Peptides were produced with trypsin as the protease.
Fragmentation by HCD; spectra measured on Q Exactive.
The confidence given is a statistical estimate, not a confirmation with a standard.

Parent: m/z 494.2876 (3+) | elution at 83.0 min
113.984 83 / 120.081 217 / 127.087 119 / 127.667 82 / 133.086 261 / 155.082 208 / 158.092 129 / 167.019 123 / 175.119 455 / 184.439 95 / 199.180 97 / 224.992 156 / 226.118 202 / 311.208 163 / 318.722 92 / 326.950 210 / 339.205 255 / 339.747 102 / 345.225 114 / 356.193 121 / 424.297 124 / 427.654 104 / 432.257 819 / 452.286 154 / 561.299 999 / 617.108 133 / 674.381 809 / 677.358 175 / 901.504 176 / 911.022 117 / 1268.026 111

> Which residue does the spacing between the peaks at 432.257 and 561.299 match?
A gap of 129.042 fits glutamate (E), residue mass 129.043.

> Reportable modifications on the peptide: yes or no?
Nope.

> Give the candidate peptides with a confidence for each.
GPALLQNILESGLR
Estimated confidence: 0.99

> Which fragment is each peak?
175.119 is y1; 345.225 is y3; 432.257 is y4; 561.299 is y5; 674.381 is y6; 901.504 is y8; 155.082 is b2; 226.118 is b3; 339.205 is b4; 452.286 is b5; 158.092 is y1-NH3; 677.358 is b7-NH3; 127.087 is a2; 311.208 is a4; 356.193 is LQN internal